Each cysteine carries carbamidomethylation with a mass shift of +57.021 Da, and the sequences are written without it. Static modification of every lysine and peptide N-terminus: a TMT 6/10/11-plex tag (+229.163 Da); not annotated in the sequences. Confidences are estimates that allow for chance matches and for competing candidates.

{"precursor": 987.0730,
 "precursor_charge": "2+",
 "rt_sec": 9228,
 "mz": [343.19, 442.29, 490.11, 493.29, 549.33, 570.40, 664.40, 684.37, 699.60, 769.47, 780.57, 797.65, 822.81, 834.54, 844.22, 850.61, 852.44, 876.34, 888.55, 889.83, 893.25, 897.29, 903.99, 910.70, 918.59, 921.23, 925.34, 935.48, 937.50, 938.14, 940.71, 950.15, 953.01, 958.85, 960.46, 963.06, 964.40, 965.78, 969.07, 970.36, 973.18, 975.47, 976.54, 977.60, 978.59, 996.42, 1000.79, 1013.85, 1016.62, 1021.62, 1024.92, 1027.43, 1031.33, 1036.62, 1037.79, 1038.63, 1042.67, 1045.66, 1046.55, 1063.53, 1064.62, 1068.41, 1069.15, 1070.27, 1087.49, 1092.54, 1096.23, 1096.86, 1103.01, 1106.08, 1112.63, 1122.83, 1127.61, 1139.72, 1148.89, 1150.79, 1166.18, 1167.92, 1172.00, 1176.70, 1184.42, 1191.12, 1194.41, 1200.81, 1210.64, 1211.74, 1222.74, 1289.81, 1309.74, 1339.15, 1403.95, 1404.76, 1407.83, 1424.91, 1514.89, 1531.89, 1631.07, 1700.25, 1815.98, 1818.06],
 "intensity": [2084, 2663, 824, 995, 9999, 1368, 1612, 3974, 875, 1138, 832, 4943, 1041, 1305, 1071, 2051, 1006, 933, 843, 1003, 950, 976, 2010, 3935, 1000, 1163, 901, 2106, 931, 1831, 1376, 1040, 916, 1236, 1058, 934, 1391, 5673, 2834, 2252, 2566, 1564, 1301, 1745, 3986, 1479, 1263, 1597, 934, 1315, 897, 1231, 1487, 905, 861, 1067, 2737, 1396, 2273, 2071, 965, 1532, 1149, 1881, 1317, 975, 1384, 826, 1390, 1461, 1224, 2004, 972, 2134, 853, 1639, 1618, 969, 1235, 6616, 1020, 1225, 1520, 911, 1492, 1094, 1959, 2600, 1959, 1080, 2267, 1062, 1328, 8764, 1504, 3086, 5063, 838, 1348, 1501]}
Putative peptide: LVQNIIQTAVDQFVR
Confidence: very high, 99%
Runners-up: none close
PTMs: only the fixed ones | Theoretical neutral mass: 1972.1309 Da | Share of listed intensity explained: 46% | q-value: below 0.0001 | Organism: Homo sapiens | Precursor neutral mass: 1972.131 Da
Matched peaks: 549.33 [y4], 1424.91 [b11], 1176.70 [y10], 1631.07 [y14], 797.65 [b5], 684.37 [b4], 910.70 [b6], 1531.89 [y13], 442.29 [b2], 1289.81 [y11], 1046.55 [y9-NH3], 1403.95 [y12], 1139.72 [b8], 935.48 [y8], 343.19 [b1], 1063.53 [y9], 1122.83 [b8-NH3], 1309.74 [b10], 664.40 [y5], 1514.89 [y13-NH3], 1210.64 [b9], 570.40 [b3], 1407.83 [b11-NH3], 1021.62 [b7-NH3], 834.54 [y7], 1211.74 [b9 isotope], 1038.63 [b7], 1404.76 [y12 isotope], 1064.62 [y9 isotope], 780.57 [b5-NH3]

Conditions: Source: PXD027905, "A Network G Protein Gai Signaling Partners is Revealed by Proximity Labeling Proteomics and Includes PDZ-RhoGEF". The specimen is from Homo sapiens. Proteins were proteolysed with trypsin. Precursors were fragmented using CID; instrument: Orbitrap Fusion. The fragment scans are low resolution (about ±0.5 m/z).